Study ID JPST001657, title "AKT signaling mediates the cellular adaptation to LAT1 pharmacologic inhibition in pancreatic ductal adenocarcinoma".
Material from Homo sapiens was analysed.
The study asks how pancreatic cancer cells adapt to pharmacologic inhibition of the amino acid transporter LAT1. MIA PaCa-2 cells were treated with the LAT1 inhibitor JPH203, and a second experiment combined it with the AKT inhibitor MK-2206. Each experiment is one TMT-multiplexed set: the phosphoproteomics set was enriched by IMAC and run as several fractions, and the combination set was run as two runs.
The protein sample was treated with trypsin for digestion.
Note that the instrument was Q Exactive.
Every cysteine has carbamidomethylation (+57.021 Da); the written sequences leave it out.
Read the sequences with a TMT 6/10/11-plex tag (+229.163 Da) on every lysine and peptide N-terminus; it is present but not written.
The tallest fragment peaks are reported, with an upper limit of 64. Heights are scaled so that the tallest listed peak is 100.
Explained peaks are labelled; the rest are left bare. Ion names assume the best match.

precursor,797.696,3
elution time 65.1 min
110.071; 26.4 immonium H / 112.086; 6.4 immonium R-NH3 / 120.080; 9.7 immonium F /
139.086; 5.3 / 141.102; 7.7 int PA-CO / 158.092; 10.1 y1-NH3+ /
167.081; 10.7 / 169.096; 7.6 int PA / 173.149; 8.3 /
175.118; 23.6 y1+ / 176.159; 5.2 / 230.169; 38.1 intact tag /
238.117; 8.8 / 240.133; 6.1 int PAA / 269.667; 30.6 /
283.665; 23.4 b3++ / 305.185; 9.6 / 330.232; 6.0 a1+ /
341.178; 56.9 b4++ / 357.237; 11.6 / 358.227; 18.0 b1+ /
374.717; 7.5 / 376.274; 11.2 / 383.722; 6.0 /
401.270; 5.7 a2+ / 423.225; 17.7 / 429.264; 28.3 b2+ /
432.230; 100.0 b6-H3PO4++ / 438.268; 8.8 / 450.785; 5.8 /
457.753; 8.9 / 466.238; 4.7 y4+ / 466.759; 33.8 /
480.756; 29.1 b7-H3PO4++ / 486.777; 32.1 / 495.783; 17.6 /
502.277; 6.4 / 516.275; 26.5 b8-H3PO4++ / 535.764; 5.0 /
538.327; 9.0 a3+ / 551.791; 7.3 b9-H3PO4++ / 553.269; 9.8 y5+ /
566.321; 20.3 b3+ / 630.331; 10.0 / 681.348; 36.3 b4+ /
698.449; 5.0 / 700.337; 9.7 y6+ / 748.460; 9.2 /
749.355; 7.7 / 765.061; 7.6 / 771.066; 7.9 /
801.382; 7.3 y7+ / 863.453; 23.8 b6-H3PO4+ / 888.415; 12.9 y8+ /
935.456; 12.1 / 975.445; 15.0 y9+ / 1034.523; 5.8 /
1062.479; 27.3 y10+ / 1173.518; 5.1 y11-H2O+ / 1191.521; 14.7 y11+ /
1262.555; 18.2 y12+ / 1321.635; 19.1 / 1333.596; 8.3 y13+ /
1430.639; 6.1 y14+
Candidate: QAHDLS(ph)PAAESSSTFSFSGR
Est. probability: 99%
Lower-ranked matches: none found
PTMs: phosphorylation on S6
Calculated monoisotopic mass: 2390.0743 Da
Cleavages seen: 16 of 19
Order taken from the database: L5-S6, F17-G19